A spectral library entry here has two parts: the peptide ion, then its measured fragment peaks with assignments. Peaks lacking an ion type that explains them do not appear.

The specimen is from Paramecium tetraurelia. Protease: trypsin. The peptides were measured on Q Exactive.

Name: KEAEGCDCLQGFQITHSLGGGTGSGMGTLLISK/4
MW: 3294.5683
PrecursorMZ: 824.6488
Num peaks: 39
101.072 188 imm. Q
110.072 83 imm. H
120.082 333 imm. F
129.101 372 y1-H2O
147.114 115 y1
225.096 39 internal HS
234.145 473 y2
239.115 54 internal TH
240.133 55 b2-H2O
242.150 40 internal LQ
276.134 42 internal FQ
347.230 295 y3
385.246 90 internal GTLL
418.650 38 b8²⁺
460.310 227 y4
567.732 88 b11²⁺
573.398 119 y5
618.254 45 b6
674.444 180 y6
731.466 999 y7
836.297 397 b8
862.520 224 y8
915.899 102 b17-NH3²⁺
919.529 393 y9
924.406 132 b17²⁺
949.374 358 b9
971.936 126 b18-H2O²⁺
980.935 180 b18²⁺
1006.556 133 y10
1009.460 237 b19²⁺
1029.469 45 b20-NH3²⁺
1063.586 224 y11
1066.473 151 b21²⁺
1077.429 146 b10
1101.568 51 y23-NH3²⁺
1134.448 170 b11
1145.501 50 b23²⁺
1208.524 75 b25-H2O²⁺
1217.537 137 b25²⁺
Match confidence: near certain

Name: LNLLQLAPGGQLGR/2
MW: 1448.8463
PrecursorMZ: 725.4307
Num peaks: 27
101.073 45 imm. Q
175.120 19 y1
200.140 20 a2
211.109 42 b2-NH3
228.135 516 b2
232.142 16 y2
242.150 56 internal LQ
299.172 14 internal GQL
313.187 17 internal QLA
324.192 11 b3-NH3
341.216 347 b3
437.275 17 b4-NH3
453.246 16 internal PGGQL
454.305 48 b4
468.317 17 internal LLQL
469.278 40 internal NLLQ
565.336 46 b5-NH3
582.357 41 b5
587.323 20 y6
667.351 54 y7-NH3
684.378 999 y7
755.414 556 y8
766.483 20 b7
868.500 415 y9
979.526 87 y10-NH3
996.562 403 y10
1109.638 170 y11
Match confidence: near certain

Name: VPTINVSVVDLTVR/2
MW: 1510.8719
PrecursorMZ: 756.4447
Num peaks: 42
169.134 132 a2
175.120 80 y1
186.125 28 internal NV-CO
187.145 63 internal TI-CO
197.129 153 b2
214.120 24 internal NV
215.140 35 internal TI
228.134 50 internal IN
280.165 125 b3-H2O
294.181 115 internal PTI-H2O
298.174 218 b3
311.172 21 internal TIN-H2O
312.190 81 internal PTI
327.203 12 internal INV
329.181 35 internal TIN
375.235 38 y3
383.267 85 a4
393.249 49 b4-H2O
411.261 47 b4
426.235 155 internal PTIN
488.320 276 y4
497.312 52 a5
507.288 59 b5-H2O
508.273 39 b5-NH3
525.304 218 b5
596.374 31 a6
603.345 100 y5
607.341 11 b6-NH3
624.371 57 b6
698.391 37 y13-NH3²⁺
702.414 192 y6
706.909 254 y13²⁺
711.399 11 b7
747.438 26 precursor-H2O²⁺
801.484 186 y7
870.501 14 y8-H2O
888.515 999 y8
987.583 385 y9
1084.596 72 y10-NH3
1101.628 815 y10
1214.711 261 y11
1315.758 377 y12
Match confidence: near certain